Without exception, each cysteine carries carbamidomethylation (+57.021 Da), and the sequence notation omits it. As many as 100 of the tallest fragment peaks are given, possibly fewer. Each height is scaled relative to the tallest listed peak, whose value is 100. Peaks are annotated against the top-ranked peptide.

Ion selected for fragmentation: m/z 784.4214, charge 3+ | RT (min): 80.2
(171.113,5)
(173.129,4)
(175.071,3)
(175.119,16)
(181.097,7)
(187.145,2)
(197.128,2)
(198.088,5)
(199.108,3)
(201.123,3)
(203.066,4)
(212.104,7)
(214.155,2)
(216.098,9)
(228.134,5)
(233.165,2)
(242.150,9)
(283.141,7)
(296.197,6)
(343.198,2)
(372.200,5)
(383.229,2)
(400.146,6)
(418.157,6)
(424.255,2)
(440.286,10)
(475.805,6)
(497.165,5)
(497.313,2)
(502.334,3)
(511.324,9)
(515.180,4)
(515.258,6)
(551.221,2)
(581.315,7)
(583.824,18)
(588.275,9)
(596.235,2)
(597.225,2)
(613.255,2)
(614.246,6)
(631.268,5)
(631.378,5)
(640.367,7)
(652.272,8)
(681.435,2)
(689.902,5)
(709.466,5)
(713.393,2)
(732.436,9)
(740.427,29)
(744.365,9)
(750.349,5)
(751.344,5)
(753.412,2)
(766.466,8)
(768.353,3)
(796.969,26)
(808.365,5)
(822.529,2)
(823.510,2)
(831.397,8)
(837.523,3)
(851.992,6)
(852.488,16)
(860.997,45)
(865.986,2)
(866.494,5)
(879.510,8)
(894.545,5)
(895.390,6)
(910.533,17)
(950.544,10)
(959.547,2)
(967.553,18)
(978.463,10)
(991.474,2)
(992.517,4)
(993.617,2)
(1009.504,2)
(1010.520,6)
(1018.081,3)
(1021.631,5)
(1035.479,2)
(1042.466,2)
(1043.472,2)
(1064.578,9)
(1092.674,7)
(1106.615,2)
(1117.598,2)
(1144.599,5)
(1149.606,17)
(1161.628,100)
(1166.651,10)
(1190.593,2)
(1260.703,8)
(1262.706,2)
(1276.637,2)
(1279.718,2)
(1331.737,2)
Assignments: 860.997 [y14^2]; 740.427 [y12^2]; 796.969 [y13^2]; 583.824 [y9^2]; 967.553 [y16^2]; 910.533 [y15^2]; 852.488 [y14-17^2]; 175.119 [y1]; 1166.651 [y9]; 640.367 [y10^2]; 851.992 [y14-18^2]; 400.146 [b4-18]; 418.157 [b4]; 515.258 [y4]; 614.246 [b6-17]; 689.902 [y11^2]; 631.268 [b6]; 203.066 [b2]; 175.071 [a2]; 1018.081 [y17^2]; 1262.706 [y10-17]; 613.255 [b6-18]; 1279.718 [y10]; 343.198 [int(QIT)]
Proposed sequence: DSNTNVQITVIPWIVRPNER 99%
Formula: C103H167N31O32
Theoretical neutral mass: 2350.2393 Da
Share of listed intensity explained: 36%
Cleavages seen: 12 of 19
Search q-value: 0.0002
Species: Dreissena polymorpha
Observed mass: 2350.242 Da
Likely also present: LGTEGYFIQPTVFSGVTDNM[Oxidation]R (3+, m/z 783.38): 171.113 [b2]; 551.221 [y4]; 652.272 [y5]; 751.344 [y6]; 768.353 [b7]; 808.365 [y7]; 895.390 [y8]; 1009.504 [b9]; 1042.466 [y9]

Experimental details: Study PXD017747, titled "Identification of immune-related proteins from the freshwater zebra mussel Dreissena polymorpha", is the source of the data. The sample under study is from Dreissena polymorpha. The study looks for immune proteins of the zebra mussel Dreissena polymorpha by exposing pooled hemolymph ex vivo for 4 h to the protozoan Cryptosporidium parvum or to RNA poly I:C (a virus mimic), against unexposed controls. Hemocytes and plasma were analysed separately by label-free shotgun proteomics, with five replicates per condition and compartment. Protein digestion was performed with trypsin. The measurements were made on Q Exactive HF.